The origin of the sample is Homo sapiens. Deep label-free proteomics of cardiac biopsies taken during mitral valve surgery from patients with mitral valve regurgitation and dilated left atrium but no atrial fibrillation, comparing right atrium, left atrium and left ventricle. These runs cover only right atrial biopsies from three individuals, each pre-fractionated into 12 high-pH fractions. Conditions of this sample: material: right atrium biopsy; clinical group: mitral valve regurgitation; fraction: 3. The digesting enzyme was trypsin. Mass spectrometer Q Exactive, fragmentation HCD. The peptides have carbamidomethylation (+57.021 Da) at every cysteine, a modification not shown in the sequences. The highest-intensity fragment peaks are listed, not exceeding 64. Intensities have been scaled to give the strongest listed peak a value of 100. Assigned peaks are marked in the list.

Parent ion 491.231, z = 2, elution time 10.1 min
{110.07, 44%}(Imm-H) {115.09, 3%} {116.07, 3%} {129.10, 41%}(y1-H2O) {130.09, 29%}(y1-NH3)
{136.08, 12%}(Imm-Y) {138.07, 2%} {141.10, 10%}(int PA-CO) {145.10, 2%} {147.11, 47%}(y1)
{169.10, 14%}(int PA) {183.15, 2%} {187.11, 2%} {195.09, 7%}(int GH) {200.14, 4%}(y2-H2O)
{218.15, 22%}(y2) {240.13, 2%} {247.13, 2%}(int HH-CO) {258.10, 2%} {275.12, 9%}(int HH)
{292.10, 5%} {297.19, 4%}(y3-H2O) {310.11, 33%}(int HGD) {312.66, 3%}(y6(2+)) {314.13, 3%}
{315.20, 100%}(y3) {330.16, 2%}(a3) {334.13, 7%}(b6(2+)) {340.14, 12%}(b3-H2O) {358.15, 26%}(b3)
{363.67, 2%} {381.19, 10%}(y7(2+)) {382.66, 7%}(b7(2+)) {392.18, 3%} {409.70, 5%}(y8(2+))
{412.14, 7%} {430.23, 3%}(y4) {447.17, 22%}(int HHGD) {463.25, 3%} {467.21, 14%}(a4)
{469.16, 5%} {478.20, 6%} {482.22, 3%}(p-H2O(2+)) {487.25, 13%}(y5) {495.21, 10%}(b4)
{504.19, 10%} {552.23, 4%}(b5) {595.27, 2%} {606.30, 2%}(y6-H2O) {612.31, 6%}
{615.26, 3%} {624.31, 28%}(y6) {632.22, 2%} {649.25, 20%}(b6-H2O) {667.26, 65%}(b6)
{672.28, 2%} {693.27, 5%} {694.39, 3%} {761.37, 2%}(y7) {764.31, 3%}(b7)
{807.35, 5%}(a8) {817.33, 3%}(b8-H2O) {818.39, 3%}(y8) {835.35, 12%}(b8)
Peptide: YGHHGDPAK [99%]
Chemical formula: C43H60N14O13
Bond coverage: 8 of 8
Species: Homo sapiens